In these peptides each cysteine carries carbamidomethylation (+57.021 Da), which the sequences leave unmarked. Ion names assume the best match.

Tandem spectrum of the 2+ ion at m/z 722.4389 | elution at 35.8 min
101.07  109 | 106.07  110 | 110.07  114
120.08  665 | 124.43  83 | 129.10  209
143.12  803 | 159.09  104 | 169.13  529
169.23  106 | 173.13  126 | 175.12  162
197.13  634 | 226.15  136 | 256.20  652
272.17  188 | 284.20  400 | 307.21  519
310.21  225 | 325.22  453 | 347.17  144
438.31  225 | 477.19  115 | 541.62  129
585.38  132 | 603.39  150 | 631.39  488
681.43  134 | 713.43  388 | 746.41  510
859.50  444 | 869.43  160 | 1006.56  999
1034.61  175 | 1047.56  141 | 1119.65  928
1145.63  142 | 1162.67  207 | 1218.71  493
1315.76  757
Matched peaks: 175.12: y1 +R | 272.17: y2 +P | 631.39: y5 +VFL | 746.41: y6 +D | 859.50: y7 +L | 1006.56: y8 +F | 1119.65: y9 +I | 1218.71: y10 +V | 1315.76: y11 +P | 226.15: b2 +KP | 325.22: b3 +V | 438.31: b4 +I | 585.38: b5 +F | 307.21: b3-H2O | 681.43: b6-NH3 | 713.43: parent-H2O(2+) | 169.13: internal PV-CO | 197.13: internal PV | 310.21: internal PVI | 120.08: imm. F
Suggested sequence: KPVIFLDVFLPR
Confidence: high
Mods: none
Error: -1.2 ppm
From protein: DNA-dependent protein kinase catalytic subunit (PRKDC, P78527)
Protein positions: 902-913
Taxon: Homo sapiens
Precursor neutral mass: 1442.863 Da
Stretches of unproven order: V8-L10

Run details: The sample was prepared from Homo sapiens. Precursor fragmentation: HCD.